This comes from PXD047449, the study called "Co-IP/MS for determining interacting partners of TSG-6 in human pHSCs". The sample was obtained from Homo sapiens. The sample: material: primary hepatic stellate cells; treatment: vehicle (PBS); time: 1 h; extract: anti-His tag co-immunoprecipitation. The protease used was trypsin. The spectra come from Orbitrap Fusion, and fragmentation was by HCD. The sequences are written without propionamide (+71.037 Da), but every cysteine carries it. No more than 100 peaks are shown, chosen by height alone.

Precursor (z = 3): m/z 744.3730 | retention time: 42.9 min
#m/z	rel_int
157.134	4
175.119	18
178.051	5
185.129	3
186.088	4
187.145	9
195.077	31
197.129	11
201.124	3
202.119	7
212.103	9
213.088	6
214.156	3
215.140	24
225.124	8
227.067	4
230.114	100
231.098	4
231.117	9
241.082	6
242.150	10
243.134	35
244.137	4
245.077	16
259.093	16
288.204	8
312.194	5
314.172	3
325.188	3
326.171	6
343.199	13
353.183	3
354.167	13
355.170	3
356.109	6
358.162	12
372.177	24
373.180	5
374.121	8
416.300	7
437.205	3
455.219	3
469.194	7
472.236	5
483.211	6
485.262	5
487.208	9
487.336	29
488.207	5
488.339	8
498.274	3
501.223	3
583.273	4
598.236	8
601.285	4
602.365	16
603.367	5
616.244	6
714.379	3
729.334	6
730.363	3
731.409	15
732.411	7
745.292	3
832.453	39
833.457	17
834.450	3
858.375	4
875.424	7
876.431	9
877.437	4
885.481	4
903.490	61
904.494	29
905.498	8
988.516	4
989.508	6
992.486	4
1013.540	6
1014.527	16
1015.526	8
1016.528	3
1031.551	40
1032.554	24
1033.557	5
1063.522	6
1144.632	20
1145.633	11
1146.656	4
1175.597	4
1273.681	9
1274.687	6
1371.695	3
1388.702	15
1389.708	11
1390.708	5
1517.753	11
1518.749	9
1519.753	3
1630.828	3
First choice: TQLEELEDELQATEDAKLR
Assignment confidence: 99%
Modified residues: none
Chemical formula: C93H155N25O38
Monoisotopic mass: 2230.0965 Da
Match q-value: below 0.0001
Neutral mass: 2230.097 Da
Order not fixed by the main ion series: T1-Q2
Peaks accounted for:
y1	175.119
y2	288.204
y3	416.300
y4	487.336
y5	602.365
y6	731.409
y7	832.453
y8	903.490
y9	1031.551
y10	1144.632
y11	1273.681
y12	1388.702
y13	1517.753
y14	1630.828
b2	230.114
b3	343.199
b4	472.236
b5	601.285
b6	714.379
y8-H2O	885.481
y9-H2O	1013.540
y9-NH3	1014.527
y12-NH3	1371.695
y17-H2O++	992.486
b2-H2O	212.103
b2-NH3	213.088
b3-H2O	325.188
b3-NH3	326.171
b4-NH3	455.219
b5-H2O	583.273
a2	202.119
internal-QL-CO	214.156
internal-LE-CO	215.140
internal-LE-H2O	225.124
internal-ED-H2O	227.067
internal-TE	231.098
internal-EE-H2O	241.082
internal-QL	242.150
internal-LE	243.134
internal-ED	245.077
internal-EE	259.093
internal-LEE-H2O	354.167
internal-EDE-H2O	356.109
internal-LED	358.162
internal-LEE	372.177
internal-EDE	374.121
internal-LEEL	485.262
internal-ELED	487.208
internal-EELE	501.223
b2 isotope	231.117
internal-LE isotope	244.137
internal-LEE-H2O isotope	355.170
internal-LEE isotope	373.180
internal-ELED isotope	488.207
y4 isotope	488.339
y5 isotope	603.367
y6 isotope	732.411
y7 isotope	833.457
y8 isotope	904.494
y8 2nd isotope	905.498
y9-NH3 isotope	1015.526
y9-NH3 2nd isotope	1016.528
y9 isotope	1032.554
y9 2nd isotope	1033.557
y10 isotope	1145.633
y11 isotope	1274.687
y12 isotope	1389.708
y12 2nd isotope	1390.708
y13 isotope	1518.749
y13 2nd isotope	1519.753